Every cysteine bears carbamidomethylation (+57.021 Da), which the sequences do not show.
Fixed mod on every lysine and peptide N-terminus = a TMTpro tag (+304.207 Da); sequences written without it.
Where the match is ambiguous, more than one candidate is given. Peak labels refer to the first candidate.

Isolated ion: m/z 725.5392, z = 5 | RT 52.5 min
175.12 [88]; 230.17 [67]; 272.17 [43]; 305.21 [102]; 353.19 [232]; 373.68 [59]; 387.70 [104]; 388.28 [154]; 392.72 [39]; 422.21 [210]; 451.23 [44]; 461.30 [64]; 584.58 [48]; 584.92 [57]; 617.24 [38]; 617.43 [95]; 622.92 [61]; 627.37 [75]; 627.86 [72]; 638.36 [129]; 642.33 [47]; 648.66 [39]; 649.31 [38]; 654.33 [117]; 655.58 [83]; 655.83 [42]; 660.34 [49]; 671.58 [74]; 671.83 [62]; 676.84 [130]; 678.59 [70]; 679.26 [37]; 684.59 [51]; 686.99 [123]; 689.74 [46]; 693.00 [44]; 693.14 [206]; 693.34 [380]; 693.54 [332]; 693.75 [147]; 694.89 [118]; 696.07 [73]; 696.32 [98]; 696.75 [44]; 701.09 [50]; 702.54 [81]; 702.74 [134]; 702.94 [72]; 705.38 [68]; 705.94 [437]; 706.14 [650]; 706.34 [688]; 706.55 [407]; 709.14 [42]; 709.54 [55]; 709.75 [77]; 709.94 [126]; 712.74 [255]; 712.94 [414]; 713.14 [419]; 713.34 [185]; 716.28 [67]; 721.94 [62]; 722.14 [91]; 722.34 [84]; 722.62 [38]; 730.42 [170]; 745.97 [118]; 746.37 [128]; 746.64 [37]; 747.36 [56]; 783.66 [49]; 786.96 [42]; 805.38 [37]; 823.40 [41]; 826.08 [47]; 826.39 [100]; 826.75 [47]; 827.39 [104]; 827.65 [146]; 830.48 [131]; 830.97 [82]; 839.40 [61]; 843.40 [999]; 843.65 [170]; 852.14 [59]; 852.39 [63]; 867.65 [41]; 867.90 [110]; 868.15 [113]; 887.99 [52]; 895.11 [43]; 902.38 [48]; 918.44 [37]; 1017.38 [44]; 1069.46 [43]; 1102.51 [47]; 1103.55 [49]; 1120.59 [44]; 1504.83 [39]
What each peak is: y1 at 175.12, y5 at 649.31, y6^2 at 373.68, y7 at 843.40, y7^2 at 422.21, y8^2 at 638.36, y9^2 at 694.89, y10^2 at 730.42, y11^2 at 786.96, y12^2 at 830.48, y13^2 at 887.99, y19^3 at 826.08, b3 at 705.38, b3^2 at 353.19, b12^3 at 617.24, b13^3 at 655.58, b14^3 at 684.59, b16^3 at 745.97, b17^3 at 783.66, y7-17 at 826.39, b4-98^2 at 387.70, b14-18^2 at 1017.38, b16-98^2 at 1069.46, prec-98^5 at 705.94, prec-64^5 at 712.74, prec-18^5 at 721.94, prec-17^5 at 722.14, internal-PPQQ at 451.23, internal-AIK at 617.43, whole tag at 305.21, prec-98^5 M+1 at 706.14, prec-98^5 M+2 at 706.34, prec-98^5 M+3 at 706.55, prec-64^5 M+1 at 712.94, prec-64^5 M+2 at 713.14, prec-64^5 M+3 at 713.34, prec-17^5 M+1 at 722.34, y7-17 M+1 at 827.39
Proposed sequence: REDS(ph)M(ox)EDRGEEDDSLAIKPPQQMSR
Match confidence: secure
Modifications: phosphorylation on S4 and oxidation on M5; Theoretical neutral mass: 3622.6890 Da; Precursor error: -8.1 ppm; Share of listed intensity explained: 58%; Backbone bonds with an ion: 12 of 24; Observed mass: 3622.660 Da; Order not fixed by the main ion series: R1-D3, S4-E6, D7-D12, Q21-S24

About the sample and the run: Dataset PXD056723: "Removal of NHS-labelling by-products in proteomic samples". Organisms in this study: Homo sapiens and Bos taurus. Sample details: strain: Expi293; material: cell line tryptic peptides; treatment: pooled quench conditions; extract: phosphopeptide enriched (Zr IMAC); pooled channels: Tris, hydroxylamine, methylamine quench. The sample was digested using trypsin. Note that the data were acquired on Orbitrap Ascend with HCD fragmentation.